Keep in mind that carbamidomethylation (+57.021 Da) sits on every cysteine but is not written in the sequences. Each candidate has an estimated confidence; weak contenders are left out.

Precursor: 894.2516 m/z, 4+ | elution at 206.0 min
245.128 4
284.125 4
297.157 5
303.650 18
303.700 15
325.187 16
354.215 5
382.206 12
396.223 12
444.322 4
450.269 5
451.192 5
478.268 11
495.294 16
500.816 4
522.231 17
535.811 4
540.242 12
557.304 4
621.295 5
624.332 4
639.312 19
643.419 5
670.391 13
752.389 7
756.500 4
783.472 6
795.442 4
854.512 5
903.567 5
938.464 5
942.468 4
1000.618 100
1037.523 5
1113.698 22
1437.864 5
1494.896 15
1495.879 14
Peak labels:
444.322  y4
643.419  y6 +AQ
756.500  y7 +I
903.567  y8 +F
1000.618  y9 +P
500.816  y9(2+)
1113.698  y10 +L
1437.864  y13 +PNI
1494.896  y14 +G
540.242  b5
639.312  b6 +V
752.389  b7 +I
938.464  b9 +DA
1037.523  b10 +V
451.192  b4-H2O
522.231  b5-H2O
621.295  b6-H2O
245.128  int PF
297.157  int PQA
325.187  int PNI
382.206  int IGPN
396.223  int PQAV
624.332  int PQAVID
670.391  int PFIAQL
Best candidate: ENPQAVIDAVAETELITTAIGPNILPFIAQLIAK, probability 90%
Modified residues: none
Formula: C163H269N39O50
Theoretical neutral mass: 3572.9706 Da
Error: +1.9 ppm
Matched intensity: 72%
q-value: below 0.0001
Stretches of unproven order: E1-A5, D8-A9, A11-I20, P22-I24, A29-Q30, L31-K34

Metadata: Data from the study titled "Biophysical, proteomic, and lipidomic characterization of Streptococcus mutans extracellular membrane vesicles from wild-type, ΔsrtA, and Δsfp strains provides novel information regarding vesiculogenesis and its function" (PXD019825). Sample source (organism): Streptococcus mutans serotype C. Sample details: material: cytoplasmic membrane; medium: Terleckyj defined medium; genotype: wild type. Enzyme: trypsin. Instrument: Q Exactive HF.